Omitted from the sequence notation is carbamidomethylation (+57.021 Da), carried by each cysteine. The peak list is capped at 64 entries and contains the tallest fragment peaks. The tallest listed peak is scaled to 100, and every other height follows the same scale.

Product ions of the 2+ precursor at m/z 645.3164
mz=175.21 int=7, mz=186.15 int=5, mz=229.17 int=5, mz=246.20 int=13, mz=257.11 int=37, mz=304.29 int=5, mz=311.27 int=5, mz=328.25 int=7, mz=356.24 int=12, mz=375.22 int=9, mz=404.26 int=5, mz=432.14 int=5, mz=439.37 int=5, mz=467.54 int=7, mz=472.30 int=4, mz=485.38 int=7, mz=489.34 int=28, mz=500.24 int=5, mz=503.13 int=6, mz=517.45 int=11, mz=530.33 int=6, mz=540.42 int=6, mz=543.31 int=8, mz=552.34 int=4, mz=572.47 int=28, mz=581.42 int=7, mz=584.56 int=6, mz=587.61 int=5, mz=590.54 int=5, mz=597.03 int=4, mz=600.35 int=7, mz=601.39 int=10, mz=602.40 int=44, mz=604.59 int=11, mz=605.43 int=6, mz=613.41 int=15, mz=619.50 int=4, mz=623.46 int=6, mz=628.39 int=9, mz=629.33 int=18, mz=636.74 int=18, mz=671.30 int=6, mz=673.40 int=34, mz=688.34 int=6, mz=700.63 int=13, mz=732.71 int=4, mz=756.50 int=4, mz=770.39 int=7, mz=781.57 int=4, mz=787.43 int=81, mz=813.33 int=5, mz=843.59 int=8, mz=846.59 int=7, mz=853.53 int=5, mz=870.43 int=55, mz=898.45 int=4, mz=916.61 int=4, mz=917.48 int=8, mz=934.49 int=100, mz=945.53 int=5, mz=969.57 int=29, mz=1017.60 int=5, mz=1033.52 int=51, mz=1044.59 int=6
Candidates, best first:
  AGQVM[Oxidation]NALNEAR | secure
Formula: C51H88N18O19S; Calculated monoisotopic mass: 1288.6194 Da; Intensity explained: 61%; Bond coverage: 10 of 11; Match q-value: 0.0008; Order taken from the database: A1-G2
Matched peaks:
mz=175.21 int=7 "y1", mz=186.15 int=5 "n/a", mz=229.17 int=5 "n/a", mz=246.20 int=13 "y2", mz=257.11 int=37 "b3", mz=304.29 int=5 "n/a", mz=311.27 int=5 "n/a", mz=328.25 int=7 "a4", mz=356.24 int=12 "b4", mz=375.22 int=9 "y3", mz=404.26 int=5 "n/a", mz=432.14 int=5 "n/a", mz=439.37 int=5 "n/a", mz=467.54 int=7 "n/a", mz=472.30 int=4 "y4-17", mz=485.38 int=7 "b5-18", mz=489.34 int=28 "y4", mz=500.24 int=5 "n/a", mz=503.13 int=6 "b5", mz=517.45 int=11 "y9^2+", mz=530.33 int=6 "n/a", mz=540.42 int=6 "n/a", mz=543.31 int=8 "n/a", mz=552.34 int=4 "n/a", mz=572.47 int=28 "y10-18^2+", mz=581.42 int=7 "y10^2+", mz=584.56 int=6 "n/a", mz=587.61 int=5 "n/a", mz=590.54 int=5 "n/a", mz=597.03 int=4 "n/a", mz=600.35 int=7 "b6-17", mz=601.39 int=10 "n/a", mz=602.40 int=44 "y5", mz=604.59 int=11 "n/a", mz=605.43 int=6 "n/a", mz=613.41 int=15 "n/a", mz=619.50 int=4 "n/a", mz=623.46 int=6 "n/a", mz=628.39 int=9 "n/a", mz=629.33 int=18 "n/a", mz=636.74 int=18 "n/a", mz=671.30 int=6 "b7-17", mz=673.40 int=34 "y6", mz=688.34 int=6 "b7", mz=700.63 int=13 "n/a", mz=732.71 int=4 "n/a", mz=756.50 int=4 "n/a", mz=770.39 int=7 "y7-17", mz=781.57 int=4 "n/a", mz=787.43 int=81 "y7", mz=813.33 int=5 "n/a", mz=843.59 int=8 "n/a", mz=846.59 int=7 "n/a", mz=853.53 int=5 "n/a", mz=870.43 int=55 "n/a", mz=898.45 int=4 "b9-17", mz=916.61 int=4 "n/a", mz=917.48 int=8 "y8-17", mz=934.49 int=100 "y8", mz=945.53 int=5 "n/a", mz=969.57 int=29 "n/a", mz=1017.60 int=5 "n/a", mz=1033.52 int=51 "y9", mz=1044.59 int=6 "b10"

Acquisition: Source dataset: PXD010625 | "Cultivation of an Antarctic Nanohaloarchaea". The sample: run type: fraction series; organism: Candidatus Nanohaloarchaeum antarcticus with Halorubrum lacusprofundi (enrichment co-culture); material: cells (whole cell protein extract); extract: SDS-PAGE gel slice, in-gel trypsin digest; fraction: gel slice 175-315 kDa. Proteins were digested with trypsin. The instrument in this experiment was Orbitrap Fusion Lumos. Fragment tolerance: 0.5 m/z.